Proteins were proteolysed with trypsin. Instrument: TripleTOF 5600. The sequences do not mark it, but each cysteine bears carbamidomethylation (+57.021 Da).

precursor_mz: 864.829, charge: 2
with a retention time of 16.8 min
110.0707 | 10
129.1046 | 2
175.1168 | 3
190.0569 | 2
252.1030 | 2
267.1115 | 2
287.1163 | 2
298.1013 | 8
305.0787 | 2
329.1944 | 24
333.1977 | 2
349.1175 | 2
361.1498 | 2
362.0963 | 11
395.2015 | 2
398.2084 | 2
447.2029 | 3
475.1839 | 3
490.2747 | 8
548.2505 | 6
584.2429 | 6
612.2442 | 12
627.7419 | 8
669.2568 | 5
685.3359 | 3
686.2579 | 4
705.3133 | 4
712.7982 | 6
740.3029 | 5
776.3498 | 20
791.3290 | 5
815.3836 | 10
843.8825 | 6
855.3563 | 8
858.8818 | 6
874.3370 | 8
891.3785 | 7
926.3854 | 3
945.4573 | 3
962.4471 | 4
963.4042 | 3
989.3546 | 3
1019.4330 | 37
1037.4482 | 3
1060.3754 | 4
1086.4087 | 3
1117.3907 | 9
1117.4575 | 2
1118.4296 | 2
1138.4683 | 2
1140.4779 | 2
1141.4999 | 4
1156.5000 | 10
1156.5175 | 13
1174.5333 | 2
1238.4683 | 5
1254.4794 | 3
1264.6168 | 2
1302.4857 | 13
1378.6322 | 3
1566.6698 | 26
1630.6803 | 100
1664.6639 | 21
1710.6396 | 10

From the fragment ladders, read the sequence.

The 2+ precursor at m/z 864.829 corresponds to a neutral mass of 1727.643 Da.

Beginning at water plus a proton (19.018), read the y ions from the C-terminus:
y1 175.1168: +156.0990 = R
y3 329.1944: +154.0776 = a gap (could be G + P, in either order)
y? 874.3370: +545.1426 = an unassigned stretch
y? 989.3546: +115.0176 = D
y? 1060.3754: +71.0208 = A
End of the y ladder to MH+: 668.28 = an unassigned stretch

Stepping through the b ions from the N-terminus, beginning from a proton (1.007):
b1 190.0569: +189.0496 = M(+15.99) with the terminal +42.01
b2 305.0787: +115.0218 = D
b3 362.0963: +57.0176 = G
b4 475.1839: +113.0876 = L/I
b5 612.2442: +137.0603 = H
b6 669.2568: +57.0126 = G
b7 740.3029: +71.0461 = A
b? 926.3854: +186.0825 = a gap (could be W, or A + D, or E + G, or S + V, in either order)
b? 1086.4087: +160.0233 = C(+57.02)

Across the two ladders, b 926.3854 to the complement of y 874.3370: 71.06 = A
Across the two ladders, b 1086.4087 to the complement of y 329.1944: 314.05 = an unassigned stretch

Partial sequence: [Acetyl]-M[Oxidation]DGLHGADAC[314.05][154.0776]R. Any L could be I.

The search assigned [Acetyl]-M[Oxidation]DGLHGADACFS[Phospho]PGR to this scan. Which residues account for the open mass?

314.05 Da is FS[Phospho], whose residues add up to 314.067.
154.0776 Da is PG, whose residues add up to 154.074.
Its calculated mass is 1727.643 Da, and the precursor gives 1727.643.

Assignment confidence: secure
Assignments: 110.0707 [imm(H)]; 175.1168 [y1]; 190.0569 [b1]; 298.1013 [b3-CH4SO]; 305.0787 [b2]; 329.1944 [y3]; 362.0963 [b3]; 398.2084 [y4-H3PO4]; 475.1839 [b4]; 548.2505 [b5-CH4SO]; 612.2442 [b5]; 627.7419 [y11++]; 669.2568 [b6]; 705.3133 [y6-H3PO4]; 712.7982 [y13++]; 740.3029 [b7]; 776.3498 [y7-H3PO4]; 791.3290 [b8-CH4SO]; 874.3370 [y7]; 891.3785 [y8-H3PO4]; 926.3854 [b9]; 989.3546 [y8]; 1019.4330 [y10-H3PO4]; 1060.3754 [y9]; 1086.4087 [b10]; 1156.5000 [y11-H3PO4]; 1254.4794 [y11]; 1302.4857 [b12-H3PO4]